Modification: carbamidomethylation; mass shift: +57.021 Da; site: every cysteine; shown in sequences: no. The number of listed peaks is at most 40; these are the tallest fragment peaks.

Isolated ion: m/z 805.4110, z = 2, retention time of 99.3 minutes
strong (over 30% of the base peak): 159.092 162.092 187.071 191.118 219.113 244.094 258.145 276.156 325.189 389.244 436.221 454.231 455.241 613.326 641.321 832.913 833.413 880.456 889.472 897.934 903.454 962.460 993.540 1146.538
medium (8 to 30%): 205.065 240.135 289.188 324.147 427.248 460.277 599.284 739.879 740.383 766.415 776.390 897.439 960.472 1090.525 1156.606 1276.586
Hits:
  [Gln->pyro-Glu]-QAGLTYINYSNIAAK - fairly confident, 90%
Modified residues: cyclisation to pyroglutamate on the N-terminus
Chemical formula: C73H112N18O23
Calculated monoisotopic mass: 1608.8148 Da
Intensity explained: 23%
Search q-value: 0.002
Precursor neutral mass: 1608.807 Da
Residues the ladder does not order: Q1-T5, Y9-I12, A13-K15
Assigned peaks: 289.19 y3, 436.22 b5-H2O, 454.23 b5, 599.28 b6-H2O, 766.42 y7, 880.46 y8, 993.54 y9, 1156.61 y10

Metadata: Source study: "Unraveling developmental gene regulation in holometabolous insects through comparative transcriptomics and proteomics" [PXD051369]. Material from Bombyx mori was analysed. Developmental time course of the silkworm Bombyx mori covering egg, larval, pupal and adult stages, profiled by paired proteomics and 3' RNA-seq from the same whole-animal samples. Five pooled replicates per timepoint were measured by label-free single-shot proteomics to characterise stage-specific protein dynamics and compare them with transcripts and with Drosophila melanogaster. Sample conditions: material: whole animal; time: pupa, day 3 post-pupation; stage: pupa. The protein sample was treated with trypsin for digestion. MS2 spectra: HCD, acquired on Orbitrap Exploris 480.